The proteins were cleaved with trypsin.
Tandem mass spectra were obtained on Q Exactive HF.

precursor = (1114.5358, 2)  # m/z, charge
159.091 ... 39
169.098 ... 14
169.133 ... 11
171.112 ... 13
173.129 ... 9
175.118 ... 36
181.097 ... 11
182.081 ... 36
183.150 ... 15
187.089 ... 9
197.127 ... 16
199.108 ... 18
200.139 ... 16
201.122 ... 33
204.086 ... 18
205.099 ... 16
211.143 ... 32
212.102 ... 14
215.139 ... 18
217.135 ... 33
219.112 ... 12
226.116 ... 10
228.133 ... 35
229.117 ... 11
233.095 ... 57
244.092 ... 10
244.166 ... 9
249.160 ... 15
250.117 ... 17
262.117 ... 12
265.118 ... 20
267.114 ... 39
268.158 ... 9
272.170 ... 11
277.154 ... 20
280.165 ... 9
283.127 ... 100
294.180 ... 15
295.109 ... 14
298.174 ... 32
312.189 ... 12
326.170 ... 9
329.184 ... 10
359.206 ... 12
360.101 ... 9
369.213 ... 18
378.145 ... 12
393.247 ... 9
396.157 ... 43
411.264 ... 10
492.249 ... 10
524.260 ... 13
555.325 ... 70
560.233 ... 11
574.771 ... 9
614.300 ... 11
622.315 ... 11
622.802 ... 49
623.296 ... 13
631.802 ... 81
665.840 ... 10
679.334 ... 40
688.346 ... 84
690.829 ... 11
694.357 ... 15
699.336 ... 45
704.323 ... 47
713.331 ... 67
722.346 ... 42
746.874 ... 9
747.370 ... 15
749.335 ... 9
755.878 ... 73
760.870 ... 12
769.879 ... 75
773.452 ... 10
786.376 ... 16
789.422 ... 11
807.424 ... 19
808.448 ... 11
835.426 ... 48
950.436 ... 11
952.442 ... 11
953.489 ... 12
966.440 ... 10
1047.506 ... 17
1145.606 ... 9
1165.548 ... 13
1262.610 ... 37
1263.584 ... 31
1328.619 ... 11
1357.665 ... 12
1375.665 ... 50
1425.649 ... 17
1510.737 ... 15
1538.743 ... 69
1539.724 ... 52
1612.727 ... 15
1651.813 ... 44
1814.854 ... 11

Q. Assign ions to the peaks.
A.
ion	m/z
y1	182.081
y2	283.127
b2	211.143
b3	312.189
b4	411.264
b8	835.426
b10	1047.506
b10²⁺	524.260
b13	1375.665
b13²⁺	688.346
b14	1538.743
b14²⁺	769.879
b15	1651.813
y2-H2O	265.118
y3-H2O	396.157
y16-NH3²⁺	950.436
b3-H2O	294.180
b4-H2O	393.247
b12-H2O²⁺	622.315
b13-H2O	1357.665
b13-H2O²⁺	679.334
b14-H2O²⁺	760.870
a2	183.150
int(PTV-H2O)	280.165
int(PTV)	298.174
int(PDL)	326.170
int(PTVA)	369.213
int(PDLTNY)	704.323

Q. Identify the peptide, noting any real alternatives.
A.
  IPTVASEHPDLTNYLYMTY (confidence 0.99)

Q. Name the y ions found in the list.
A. y1 and y2.

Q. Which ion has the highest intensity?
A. At m/z 283.127 the ion is y2, which denotes the last 2 residues (TY), charge 1+.